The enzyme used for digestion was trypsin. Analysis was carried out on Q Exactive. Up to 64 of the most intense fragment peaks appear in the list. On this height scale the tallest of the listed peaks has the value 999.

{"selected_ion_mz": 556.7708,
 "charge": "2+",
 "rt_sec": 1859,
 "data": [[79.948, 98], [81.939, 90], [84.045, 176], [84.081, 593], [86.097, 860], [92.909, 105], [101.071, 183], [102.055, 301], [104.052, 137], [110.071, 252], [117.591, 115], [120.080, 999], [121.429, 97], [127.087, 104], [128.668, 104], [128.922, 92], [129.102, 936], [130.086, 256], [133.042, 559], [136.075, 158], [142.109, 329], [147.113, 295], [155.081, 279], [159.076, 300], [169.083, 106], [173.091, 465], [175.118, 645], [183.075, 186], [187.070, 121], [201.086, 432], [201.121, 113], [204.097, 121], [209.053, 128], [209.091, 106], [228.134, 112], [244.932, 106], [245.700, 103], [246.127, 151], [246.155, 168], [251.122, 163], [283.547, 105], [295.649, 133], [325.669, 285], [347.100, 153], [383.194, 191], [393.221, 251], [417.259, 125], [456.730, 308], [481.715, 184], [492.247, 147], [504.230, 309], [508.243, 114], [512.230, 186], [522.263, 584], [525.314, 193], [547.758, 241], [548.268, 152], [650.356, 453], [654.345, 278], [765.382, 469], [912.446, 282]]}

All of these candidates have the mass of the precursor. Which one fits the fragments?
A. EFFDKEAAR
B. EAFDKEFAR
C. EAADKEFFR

Answer: B

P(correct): 99%
Explained peaks:
| m/z | ion |
|---|---|
| 120.080 | imm(F) |
| 175.118 | y1 |
| 84.081 | imm(K-NH3) |
| 522.263 | y4 |
| 765.382 | y6 |
| 173.091 | a2 |
| 650.356 | y5 |
| 201.086 | b2 |
| 456.730 | y7^2+ |
| 102.055 | a1 |
| 912.446 | y7 |
| 393.221 | y3 |
| 547.758 | p-H2O^2+ |
| 383.194 | y6^2+ |
| 183.075 | b2-H2O |
| 84.045 | imm(E-H2O) |
| 246.155 | y2 |
| 492.247 | y8^2+ |